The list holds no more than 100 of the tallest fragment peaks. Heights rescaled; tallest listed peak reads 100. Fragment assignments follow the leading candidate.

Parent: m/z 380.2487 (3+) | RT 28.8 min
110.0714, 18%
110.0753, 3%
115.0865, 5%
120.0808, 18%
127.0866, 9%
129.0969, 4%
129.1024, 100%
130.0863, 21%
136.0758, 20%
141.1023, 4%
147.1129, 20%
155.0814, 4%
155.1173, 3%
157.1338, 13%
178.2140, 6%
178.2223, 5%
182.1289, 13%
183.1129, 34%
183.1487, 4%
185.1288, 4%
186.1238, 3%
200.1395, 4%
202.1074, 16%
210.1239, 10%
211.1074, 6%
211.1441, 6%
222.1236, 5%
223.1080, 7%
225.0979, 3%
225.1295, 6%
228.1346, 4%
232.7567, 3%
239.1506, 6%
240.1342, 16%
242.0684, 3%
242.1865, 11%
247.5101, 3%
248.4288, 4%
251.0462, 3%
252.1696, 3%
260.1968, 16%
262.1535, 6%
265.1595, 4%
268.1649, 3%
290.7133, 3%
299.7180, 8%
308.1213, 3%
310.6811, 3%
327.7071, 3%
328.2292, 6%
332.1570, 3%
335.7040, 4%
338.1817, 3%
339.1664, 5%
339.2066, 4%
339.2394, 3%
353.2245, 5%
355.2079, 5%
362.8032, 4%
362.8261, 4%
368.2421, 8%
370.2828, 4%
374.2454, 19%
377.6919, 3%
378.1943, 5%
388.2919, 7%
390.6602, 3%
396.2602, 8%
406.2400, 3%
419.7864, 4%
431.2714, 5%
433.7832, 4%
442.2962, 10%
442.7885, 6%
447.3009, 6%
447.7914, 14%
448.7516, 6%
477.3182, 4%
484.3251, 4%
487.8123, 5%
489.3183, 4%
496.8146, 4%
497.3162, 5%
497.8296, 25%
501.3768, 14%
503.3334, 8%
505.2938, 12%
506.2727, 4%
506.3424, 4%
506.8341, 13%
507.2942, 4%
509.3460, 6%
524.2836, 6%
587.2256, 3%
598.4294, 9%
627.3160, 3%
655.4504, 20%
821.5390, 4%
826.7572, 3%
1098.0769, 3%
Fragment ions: 147.11 y1; 260.20 y2; 388.29 y3; 501.38 y4; 598.43 y5; 299.72 y5 2+; 655.45 y6; 328.23 y6 2+; 228.13 b2; 496.81 b9 2+; 129.10 y1-H2O; 130.09 y1-NH3; 242.19 y2-H2O; 370.28 y3-H2O; 447.79 y8-NH3 2+; 210.12 b2-H2O; 211.11 b2-NH3; 338.18 b3-H2O; 339.17 b3-NH3; 524.28 b5-NH3; 262.15 b5-H2O 2+; 310.68 b6-H2O 2+; 431.27 b8-H2O 2+; 487.81 b9-H2O 2+; 200.14 a2; 374.25 precursor-H2O 3+; 268.16 internal GPL; 339.24 internal PLK; 396.26 internal KGPL
Hits:
* QVQKGPLKLK, confident, 99%
Molecular formula: C52H95N15O13
Share of listed intensity explained: 42%
Protein match: Protein FAM32A (FAM32A, Q9Y421)
Protein positions: 6-15
Species: Homo sapiens
Observed mass: 1137.724 Da
Residues the ladder does not order: Q1-V2, Q3-K4

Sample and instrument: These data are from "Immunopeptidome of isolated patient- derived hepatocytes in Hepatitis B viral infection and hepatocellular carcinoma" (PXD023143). The sample material stems from Homo sapiens. The sample: extract: HLA-I bound peptides (immunoprecipitation). Undigested sample; no protease applied. The peptide ions were fragmented by HCD; the mass spectrometer was Orbitrap Fusion Lumos.